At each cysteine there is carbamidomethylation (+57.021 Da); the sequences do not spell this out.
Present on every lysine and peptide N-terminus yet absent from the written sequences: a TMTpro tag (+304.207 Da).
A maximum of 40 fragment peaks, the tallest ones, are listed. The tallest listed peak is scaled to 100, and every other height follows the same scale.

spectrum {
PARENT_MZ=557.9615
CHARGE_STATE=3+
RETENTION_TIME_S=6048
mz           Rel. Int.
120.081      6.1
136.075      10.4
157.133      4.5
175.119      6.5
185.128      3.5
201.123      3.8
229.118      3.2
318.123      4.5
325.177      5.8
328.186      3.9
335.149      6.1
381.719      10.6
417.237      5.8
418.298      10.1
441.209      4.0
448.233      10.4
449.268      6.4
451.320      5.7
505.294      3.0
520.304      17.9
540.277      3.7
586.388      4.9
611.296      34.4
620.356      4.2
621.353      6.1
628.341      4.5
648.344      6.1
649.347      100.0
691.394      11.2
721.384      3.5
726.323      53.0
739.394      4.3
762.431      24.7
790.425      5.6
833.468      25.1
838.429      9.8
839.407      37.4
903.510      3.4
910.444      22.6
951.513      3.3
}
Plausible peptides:
1) SGAELALDYLCR (prob. 99%)
Formula: C66[13C]7H119N17[15N]2O23S
Theoretical neutral mass: 1670.8622 Da
Share of listed intensity explained: 76%
Protein's organism: Homo sapiens
Neutral mass: 1670.863 Da
Fragment assignments: 136.075: imm(Y), 157.133: internal-LA-CO, 175.119: y1, 185.128: internal-LA, 201.123: internal-LD-CO, 229.118: internal-LD, 318.123: y2-NH3, 335.149: y2, 448.233: y3, 449.268: b2, 520.304: b3, 611.296: y4, 621.353: a4, 649.347: b4, 726.323: y5, 762.431: b5, 833.468: b6, 839.407: y6, 910.444: y7

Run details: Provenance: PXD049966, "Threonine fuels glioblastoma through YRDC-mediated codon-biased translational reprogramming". Organism of origin: Homo sapiens. Cell pellets lysed in NP-40 buffer with protease and phosphatase inhibitors; 50 µg protein trypsin-digested, TMTpro labelled, fractionated, and analysed on an Orbitrap Fusion Lumos with MS2 acquisition. Conditions of this sample: strain: GSC456; material: glioblastoma stem cells; health: glioblastoma; fraction: 04. The proteins were cleaved with trypsin. The peptide ions were fragmented by HCD; the mass spectrometer was Orbitrap Fusion Lumos.